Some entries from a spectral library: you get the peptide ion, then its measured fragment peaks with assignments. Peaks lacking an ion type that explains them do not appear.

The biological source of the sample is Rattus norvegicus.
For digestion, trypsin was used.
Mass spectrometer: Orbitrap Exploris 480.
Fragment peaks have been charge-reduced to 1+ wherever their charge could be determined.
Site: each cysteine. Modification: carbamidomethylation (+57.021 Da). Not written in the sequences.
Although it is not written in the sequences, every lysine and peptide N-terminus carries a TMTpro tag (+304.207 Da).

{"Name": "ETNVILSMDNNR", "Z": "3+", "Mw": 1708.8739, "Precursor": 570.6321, "peakList": [[158.092, 1.90, "y1-NH3"], [175.119, 12.31, "y1"], [272.134, 1.68, "y2-NH3"], [289.161, 1.65, "y2"], [305.213, 9.31, "tag ion"], [386.178, 3.55, "y3-NH3"], [403.204, 19.82, "y3"], [434.256, 11.81, "b1"], [517.294, 7.22, "b2-H2O"], [518.231, 10.89, "y4"], [535.303, 7.29, "b2"], [621.352, 6.96, "a3"], [631.337, 4.93, "b3-H2O"], [649.270, 12.63, "y5"], [649.346, 100.00, "b3"], [720.419, 12.84, "a4"], [736.302, 42.87, "y6"], [748.414, 63.29, "b4"], [831.368, 5.30, "y7-H2O"], [849.384, 47.16, "y7"], [861.503, 4.90, "b5"], [962.469, 6.92, "y8"]]}
Certainty: confident

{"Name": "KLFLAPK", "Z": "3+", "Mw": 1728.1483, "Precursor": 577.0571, "peakList": [[120.080, 6.54, "Imm-F"], [305.214, 21.85, "tag ion"], [425.804, 16.50, "b2++"], [451.320, 23.10, "y1"], [548.372, 100.00, "y2"], [582.394, 6.86, "b5-H2O++"], [619.410, 34.24, "y3"], [732.492, 10.71, "y4"], [737.516, 26.65, "b1"], [969.673, 17.69, "a3"], [997.668, 46.11, "b3"], [1110.752, 71.62, "b4"], [1181.790, 47.59, "b5"]]}
Certainty: confident

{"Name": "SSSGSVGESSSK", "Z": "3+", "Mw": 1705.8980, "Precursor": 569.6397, "peakList": [[147.076, 7.88, "int SS-CO"], [157.060, 3.72, "int SS-H2O"], [157.097, 2.74, "int VG"], [159.076, 7.43, "int GE-CO"], [175.071, 7.11, "int SS"], [187.071, 23.91, "int GE"], [199.071, 4.47, "int ES-H2O"], [217.081, 1.24, "int ES"], [244.128, 1.21, "int GSV"], [256.092, 6.80, "int GES-H2O"], [269.679, 2.92, "y2++"], [274.103, 5.91, "int GES"], [286.139, 2.16, "int VGE"], [305.214, 8.13, "tag ion"], [392.246, 5.69, "b1"], [451.319, 44.91, "y1"], [461.267, 3.61, "b2-H2O"], [479.277, 4.88, "b2"], [520.341, 6.58, "y2-H2O"], [538.317, 2.52, "a3"], [538.351, 59.62, "y2"], [548.298, 3.18, "b3-H2O"], [566.310, 10.68, "b3"], [595.335, 1.95, "a4"], [605.319, 2.93, "b4-H2O"], [607.373, 1.75, "y3-H2O"], [623.331, 33.51, "b4"], [625.382, 32.17, "y3"], [682.367, 17.12, "a5"], [692.352, 64.97, "b5-H2O"], [694.404, 3.32, "y4-H2O"], [710.362, 100.00, "b5"], [712.413, 34.53, "y4"], [781.435, 11.28, "a6"], [791.419, 12.62, "b6-H2O"], [809.430, 24.31, "b6"], [841.459, 2.12, "y5"], [848.435, 1.06, "b7-H2O"], [866.451, 25.52, "b7"], [880.468, 2.63, "y6-H2O"], [898.478, 8.88, "y6"], [995.494, 7.99, "b8"]]}
Certainty: confident